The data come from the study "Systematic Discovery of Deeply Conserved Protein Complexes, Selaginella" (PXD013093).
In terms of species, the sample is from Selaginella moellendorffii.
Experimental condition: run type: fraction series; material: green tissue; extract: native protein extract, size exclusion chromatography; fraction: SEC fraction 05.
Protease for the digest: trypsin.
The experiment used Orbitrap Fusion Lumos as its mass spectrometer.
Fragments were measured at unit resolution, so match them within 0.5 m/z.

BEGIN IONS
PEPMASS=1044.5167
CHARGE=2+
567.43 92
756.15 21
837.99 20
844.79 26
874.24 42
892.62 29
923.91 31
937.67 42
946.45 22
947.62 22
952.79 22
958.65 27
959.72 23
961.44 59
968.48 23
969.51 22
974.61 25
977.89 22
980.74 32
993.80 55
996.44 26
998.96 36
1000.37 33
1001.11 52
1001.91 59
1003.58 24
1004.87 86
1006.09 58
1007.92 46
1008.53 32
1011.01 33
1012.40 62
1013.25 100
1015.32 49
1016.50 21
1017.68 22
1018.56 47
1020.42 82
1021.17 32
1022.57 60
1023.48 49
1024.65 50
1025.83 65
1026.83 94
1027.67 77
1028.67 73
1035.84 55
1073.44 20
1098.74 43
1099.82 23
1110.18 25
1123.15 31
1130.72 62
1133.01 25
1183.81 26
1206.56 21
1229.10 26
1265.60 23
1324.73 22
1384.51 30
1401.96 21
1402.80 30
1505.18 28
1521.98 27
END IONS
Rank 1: ELGTSAQAEKDYVEPPPTR
Estimated confidence: strong
Lower-ranked matches: none found
Modifications: none
Formula: C90H142N24O33
Calculated mass: 2087.0171 Da
Precursor mass error: +0.8 ppm
Share of listed intensity explained: 13%
Backbone bonds with an ion: 5 of 18
Species: Selaginella moellendorffii
Fragment annotation: {"567.43": "y5", "958.65": "y8", "1073.44": "y9", "1401.96": "y12", "844.79": "y15++", "1130.72": "b11", "1521.98": "b14", "1035.84": "precursor-H2O++"}